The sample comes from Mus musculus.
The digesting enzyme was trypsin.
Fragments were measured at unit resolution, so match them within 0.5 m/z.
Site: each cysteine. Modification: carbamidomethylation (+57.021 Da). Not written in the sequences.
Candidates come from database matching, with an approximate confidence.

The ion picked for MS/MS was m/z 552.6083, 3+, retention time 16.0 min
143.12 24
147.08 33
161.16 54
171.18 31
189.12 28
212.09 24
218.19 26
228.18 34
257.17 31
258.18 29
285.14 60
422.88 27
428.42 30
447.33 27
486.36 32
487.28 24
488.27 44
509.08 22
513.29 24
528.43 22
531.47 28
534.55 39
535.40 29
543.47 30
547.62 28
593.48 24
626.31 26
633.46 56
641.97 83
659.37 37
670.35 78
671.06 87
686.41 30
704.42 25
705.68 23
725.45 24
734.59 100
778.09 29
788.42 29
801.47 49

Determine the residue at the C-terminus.
Lysine (K).

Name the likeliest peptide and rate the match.
TSGAGPNQQRPGETQK (99%)

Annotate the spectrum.
147.08 (y1), 659.37 (y6), 593.48 (y10++), 641.97 (y11++), 428.42 (y11+++), 670.35 (y12++), 447.33 (y12+++), 705.68 (y13++), 734.59 (y14++), 778.09 (y15++), 189.12 (b2), 547.62 (b11++), 257.17 (y2-H2O), 725.45 (y14-H2O++), 161.16 (a2), 218.19 (a3)

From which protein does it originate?
E3 ubiquitin-protein ligase RNF25 (Rnf25, Q9QZR0), residues 316 to 331.